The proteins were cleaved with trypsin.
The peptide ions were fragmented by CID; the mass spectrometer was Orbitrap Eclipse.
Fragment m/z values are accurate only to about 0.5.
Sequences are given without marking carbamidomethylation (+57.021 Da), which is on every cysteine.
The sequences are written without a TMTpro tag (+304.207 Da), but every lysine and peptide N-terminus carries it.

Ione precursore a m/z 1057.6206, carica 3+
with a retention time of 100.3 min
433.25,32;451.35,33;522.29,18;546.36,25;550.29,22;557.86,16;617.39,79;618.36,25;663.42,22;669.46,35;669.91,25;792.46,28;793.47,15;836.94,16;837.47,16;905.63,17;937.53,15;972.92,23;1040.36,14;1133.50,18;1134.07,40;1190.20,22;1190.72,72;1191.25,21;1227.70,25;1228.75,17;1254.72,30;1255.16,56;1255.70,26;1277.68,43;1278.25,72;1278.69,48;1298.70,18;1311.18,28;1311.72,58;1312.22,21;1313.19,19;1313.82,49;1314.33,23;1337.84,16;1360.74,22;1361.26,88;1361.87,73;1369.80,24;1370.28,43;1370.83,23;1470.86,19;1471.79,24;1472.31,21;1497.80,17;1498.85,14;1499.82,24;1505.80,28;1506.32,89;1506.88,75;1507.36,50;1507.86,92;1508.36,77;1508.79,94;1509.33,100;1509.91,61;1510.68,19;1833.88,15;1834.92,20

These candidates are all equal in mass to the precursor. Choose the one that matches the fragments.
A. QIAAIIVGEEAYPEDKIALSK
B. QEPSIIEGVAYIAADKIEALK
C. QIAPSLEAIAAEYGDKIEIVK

(C)
Matches (b and y ions) = 8 for A, 5 for B and 26 for C.

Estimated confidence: 0.99
Peak annotations:
433.25 b_1
451.35 y_1
522.29 b_7^2
546.36 b_2
550.29 y_2
557.86 b_8^2
617.39 b_3
618.36 b_3 isotope
663.42 y_3
669.46 y_6^2
792.46 y_4
793.47 y_4 isotope
905.63 y_5
937.53 y_11^2
972.92 y_12^2
1134.07 b_16^2
1190.20 b_17^2
1227.70 b_9
1228.75 b_9 isotope
1255.16 b_18^2
1277.68 y_18^2
1298.70 b_10
1311.72 b_19^2
1337.84 y_6
1361.26 b_20^2
1370.28 y_20^2
1509.91 y_8
1833.88 b_15
1834.92 b_15 isotope